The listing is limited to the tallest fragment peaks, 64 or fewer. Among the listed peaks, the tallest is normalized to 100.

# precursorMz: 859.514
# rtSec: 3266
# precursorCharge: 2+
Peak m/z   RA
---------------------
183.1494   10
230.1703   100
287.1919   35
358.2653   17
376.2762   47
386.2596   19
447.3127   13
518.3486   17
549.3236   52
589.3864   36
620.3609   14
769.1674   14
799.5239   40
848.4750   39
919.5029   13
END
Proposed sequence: [TMT6plex]-GVYALDAPLAAAK[TMT6plex] (prob. 0.99)
Modifications: a TMT 6/10/11-plex tag on the N-terminus and a TMT 6/10/11-plex tag on K13 | Formula: C74[13C]8H134N16[15N]2O21 | Theoretical neutral mass: 1717.0180 Da | Intensity explained: 95% | Cleavages seen: 10 of 12 | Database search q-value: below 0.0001 | Protein: Alanine--tRNA ligase (aars1, Q1LVL3) | Neutral mass: 1717.013 Da
Fragment annotation:
cleaved tag 230.17
b1 287.19
a2 358.27
y1 376.28
b2 386.26
y2 447.31
y3 518.35
b3 549.32
y4 589.39
b4 620.36
y6 799.52
b6 848.48
b7 919.50

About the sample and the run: Sampled organism(s): Danio rerio. Protein digestion was performed with trypsin. Data were collected on Q Exactive.